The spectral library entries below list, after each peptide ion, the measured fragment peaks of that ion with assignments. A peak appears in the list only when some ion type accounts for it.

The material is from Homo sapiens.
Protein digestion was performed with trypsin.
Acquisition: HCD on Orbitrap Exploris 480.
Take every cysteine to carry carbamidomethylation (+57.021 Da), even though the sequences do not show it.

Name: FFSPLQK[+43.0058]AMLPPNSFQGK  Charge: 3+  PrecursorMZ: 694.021
120.080:26 immonium F;
129.102:3 y1-18;
204.134:4 y2;
267.148:15 a2;
295.142:8 b2;
332.193:4 y3;
339.200:4 internal-PLQ;
382.174:3 b3;
389.199:6 y7^2;
426.233:2 internal-SPLQ;
429.211:2 y8-17^2;
437.723:63 y8^2;
446.236:9 b7^2;
481.757:6 b8^2;
510.303:3 internal-PLQK[+43.0058];
566.295:3 y5;
581.338:3 internal-PLQK[+43.0058]A;
671.314:4 internal-PPNSFQ;
680.334:4 y6;
720.368:3 b6;
777.386:24 y7;
856.428:6 y8-18;
857.410:4 y8-17;
874.439:100 y8;
891.477:5 b7;
944.497:2 b8-18;
945.483:6 b8-17;
962.505:12 b8;
987.520:9 y9;
1076.527:6 b9-17;
1093.550:7 b9;
1118.570:3 y10;
1189.604:4 y11
Confidence: 90%